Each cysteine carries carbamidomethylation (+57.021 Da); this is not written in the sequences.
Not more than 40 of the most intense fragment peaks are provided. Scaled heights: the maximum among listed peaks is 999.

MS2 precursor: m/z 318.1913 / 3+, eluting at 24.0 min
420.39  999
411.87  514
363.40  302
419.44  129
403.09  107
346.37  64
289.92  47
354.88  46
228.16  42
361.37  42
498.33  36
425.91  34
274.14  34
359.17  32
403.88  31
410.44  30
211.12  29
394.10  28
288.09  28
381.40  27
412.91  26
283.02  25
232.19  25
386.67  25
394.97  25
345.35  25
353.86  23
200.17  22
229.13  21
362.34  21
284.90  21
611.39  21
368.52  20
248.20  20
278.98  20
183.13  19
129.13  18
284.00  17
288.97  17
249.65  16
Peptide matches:
1. LNNLHLTK | confident, 99%
Elemental formula: C42H73N13O12; Monoisotopic mass: 951.5502 Da; Intensity explained: 48%; Cleavages seen: 6 of 7; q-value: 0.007; Measured neutral mass: 951.552 Da; Order taken from the database: T7-K8
Annotated peaks: [(200.17, "a2"), (248.20, "y2"), (361.37, "y3"), (363.40, "y6(2+)"), (420.39, "y7(2+)"), (498.33, "y4"), (611.39, "y5")]

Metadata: This one is from Drosophila melanogaster. Proteins were cut into peptides with trypsin. The spectra come from LTQ Orbitrap Velos, and fragmentation was by CID. Fragments were measured at unit resolution, so match them within 0.5 m/z.